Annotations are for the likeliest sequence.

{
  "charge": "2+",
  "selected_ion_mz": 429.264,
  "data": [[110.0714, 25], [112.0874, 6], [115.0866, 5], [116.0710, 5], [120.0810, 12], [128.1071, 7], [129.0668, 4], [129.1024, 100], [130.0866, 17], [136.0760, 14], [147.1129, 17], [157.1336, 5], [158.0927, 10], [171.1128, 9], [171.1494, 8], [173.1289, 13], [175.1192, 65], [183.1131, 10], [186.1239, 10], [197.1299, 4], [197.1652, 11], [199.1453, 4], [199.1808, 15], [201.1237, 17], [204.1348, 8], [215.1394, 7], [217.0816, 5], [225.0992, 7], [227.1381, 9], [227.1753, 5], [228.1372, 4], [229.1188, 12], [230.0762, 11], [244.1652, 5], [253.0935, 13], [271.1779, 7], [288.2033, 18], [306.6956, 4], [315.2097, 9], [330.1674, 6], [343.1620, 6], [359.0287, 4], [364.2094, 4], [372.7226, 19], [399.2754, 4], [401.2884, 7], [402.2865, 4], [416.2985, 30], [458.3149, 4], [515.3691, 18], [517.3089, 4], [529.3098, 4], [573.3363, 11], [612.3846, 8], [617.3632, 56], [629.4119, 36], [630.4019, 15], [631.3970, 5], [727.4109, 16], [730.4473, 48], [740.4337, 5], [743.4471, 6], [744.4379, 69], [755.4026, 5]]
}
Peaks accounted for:
744.44: y6
175.12: y1
372.72: y6 2+
515.37: y4
727.41: y6-NH3
630.40: y5
158.09: y1-NH3
612.38: y5-H2O
112.09: R-NH3 immonium
343.16: b3
364.21: y6-NH3 2+
402.29: y3
228.14: b2
306.70: y5-H2O 2+
First choice: LNDLVKR [moderate, 80%]
Precursor neutral mass: 856.513 Da

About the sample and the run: Derived from Homo sapiens. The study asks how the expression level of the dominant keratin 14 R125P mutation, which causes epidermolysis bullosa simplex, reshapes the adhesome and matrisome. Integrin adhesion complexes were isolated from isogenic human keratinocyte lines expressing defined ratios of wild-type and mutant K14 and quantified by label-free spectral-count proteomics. Conditions of this sample: material: integrin adhesion complexes from keratinocytes; time: 72 h culture; extract: DTBP-crosslinked integrin adhesion complex isolation, in-gel trypsin digestion. Proteins were proteolysed with trypsin. Run on Q Exactive HF.